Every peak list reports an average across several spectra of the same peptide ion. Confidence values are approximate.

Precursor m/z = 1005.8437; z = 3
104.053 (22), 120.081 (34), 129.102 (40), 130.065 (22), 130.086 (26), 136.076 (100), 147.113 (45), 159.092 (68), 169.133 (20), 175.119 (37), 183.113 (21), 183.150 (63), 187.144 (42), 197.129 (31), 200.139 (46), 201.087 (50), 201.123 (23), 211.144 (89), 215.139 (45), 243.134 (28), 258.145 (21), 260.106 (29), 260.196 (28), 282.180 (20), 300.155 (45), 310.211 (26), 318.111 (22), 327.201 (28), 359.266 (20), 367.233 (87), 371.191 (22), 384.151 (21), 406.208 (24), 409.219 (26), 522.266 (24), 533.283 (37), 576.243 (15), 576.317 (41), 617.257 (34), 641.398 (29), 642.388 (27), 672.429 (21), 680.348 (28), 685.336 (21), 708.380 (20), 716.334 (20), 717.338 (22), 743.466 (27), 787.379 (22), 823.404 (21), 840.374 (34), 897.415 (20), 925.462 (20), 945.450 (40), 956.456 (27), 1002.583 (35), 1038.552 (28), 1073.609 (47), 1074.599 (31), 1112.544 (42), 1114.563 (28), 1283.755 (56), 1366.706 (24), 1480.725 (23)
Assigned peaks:
104.053: immonium M
129.102: y1-H2O
130.086: y1-NH3
136.076: immonium Y
147.113: y1
201.087: b2
260.196: y2
282.180: internal-PIA
300.155: b3
318.111: internal-MDA
359.266: y3
617.257: b6
642.388: y12^2
672.429: y6
716.334: b7
743.466: y7
787.379: b8
1002.583: y9
1073.609: y10
1074.599: y10 13C
1283.755: y12
Match: AEVMDAVAPGGLGGTYAGN[Deamidated]PIAC[Carbamidomethyl]VAALEVLK (very likely)
Modifications: deamidation on N19 and carbamidomethylation on C23; Bonds covered: 13 of 30; Species: Escherichia coli

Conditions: Taxonomy: Escherichia coli. Fragmentation mode: HCD.